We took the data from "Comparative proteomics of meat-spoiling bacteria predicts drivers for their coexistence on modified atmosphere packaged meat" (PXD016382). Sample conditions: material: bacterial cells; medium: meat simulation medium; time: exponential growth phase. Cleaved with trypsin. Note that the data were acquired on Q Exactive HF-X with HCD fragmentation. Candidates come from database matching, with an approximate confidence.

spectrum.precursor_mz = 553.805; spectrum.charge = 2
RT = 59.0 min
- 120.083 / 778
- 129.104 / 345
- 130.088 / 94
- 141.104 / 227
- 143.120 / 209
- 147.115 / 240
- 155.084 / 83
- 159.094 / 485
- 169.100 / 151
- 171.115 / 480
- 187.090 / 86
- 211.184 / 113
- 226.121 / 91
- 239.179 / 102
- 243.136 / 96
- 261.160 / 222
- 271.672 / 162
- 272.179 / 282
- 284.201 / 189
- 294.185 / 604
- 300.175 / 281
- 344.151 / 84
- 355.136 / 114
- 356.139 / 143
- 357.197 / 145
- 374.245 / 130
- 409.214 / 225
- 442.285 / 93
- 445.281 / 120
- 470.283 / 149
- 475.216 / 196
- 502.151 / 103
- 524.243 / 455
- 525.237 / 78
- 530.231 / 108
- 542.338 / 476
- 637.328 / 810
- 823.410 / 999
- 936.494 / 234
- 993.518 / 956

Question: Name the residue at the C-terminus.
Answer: Lysine, written K.

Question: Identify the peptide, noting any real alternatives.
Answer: IGLWIDDFK
Confidence: confident

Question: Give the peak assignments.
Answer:
823.410: y6
993.518: y8
637.328: y5
120.083: imm. F
294.185: y2
159.094: imm. W
171.115: b2
524.243: y4
129.104: y1-H2O
272.179: internal LW-CO
300.175: internal LW
147.115: y1
936.494: y7
409.214: y3
143.120: a2
284.201: b3
470.283: b4
357.197: internal GLW
530.231: internal WIDD
130.088: y1-NH3
442.285: a4
344.151: internal IDD

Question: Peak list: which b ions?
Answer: b2, b3 and b4.

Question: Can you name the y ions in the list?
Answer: y1, y2, y3, y4, y5, y6, y7 and y8.

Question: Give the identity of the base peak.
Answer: The ion at m/z 823.410 is y6, corresponding to the last 6 residues (WIDDFK), charge 1+.

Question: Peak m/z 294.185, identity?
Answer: Ion y2 is the peak at m/z 294.185: the last 2 residues (FK), charge 1+.